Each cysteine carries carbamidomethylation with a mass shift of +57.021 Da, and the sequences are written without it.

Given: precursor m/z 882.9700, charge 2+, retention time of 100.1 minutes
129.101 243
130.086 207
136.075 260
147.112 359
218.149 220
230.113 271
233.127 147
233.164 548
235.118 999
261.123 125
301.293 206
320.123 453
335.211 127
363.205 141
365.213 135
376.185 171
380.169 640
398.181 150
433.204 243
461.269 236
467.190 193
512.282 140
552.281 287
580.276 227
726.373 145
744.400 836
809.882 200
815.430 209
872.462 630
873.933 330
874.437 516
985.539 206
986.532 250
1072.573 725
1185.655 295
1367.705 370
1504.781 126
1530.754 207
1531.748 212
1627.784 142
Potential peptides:
1. FIDGFISLGAPWGGSIK - 99%
Calculated mass: 1763.9247 Da
Intensity explained: 51%
Backbone bonds with an ion: 11 of 16
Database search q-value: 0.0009
Protein match: Phosphatidylcholine-sterol acyltransferase (LCAT, P04180)
Position in protein: 226-242
Residues whose order the peaks leave open: F1-I2, P11-W12, G13-I16
Peaks accounted for: 744.400: y7; 1072.573: y11; 872.462: y9; 233.164: a2; 320.123: internal DGF; 147.112: y1; 1185.655: y12; 552.281: a5; 129.101: y1-H2O; 433.204: b4; 461.269: y5; 580.276: b5; 815.430: y8; 130.086: y1-NH3; 985.539: y10; 376.185: b3; 398.181: internal PWGG; 1504.781: y15

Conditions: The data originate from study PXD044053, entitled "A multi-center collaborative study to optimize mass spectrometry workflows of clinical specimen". The sample was obtained from Homo sapiens. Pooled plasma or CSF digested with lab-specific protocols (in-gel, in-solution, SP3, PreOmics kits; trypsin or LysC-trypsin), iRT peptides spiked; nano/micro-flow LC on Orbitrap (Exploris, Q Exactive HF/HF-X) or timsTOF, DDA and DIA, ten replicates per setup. The protease used was trypsin. Fragmentation technique: HCD.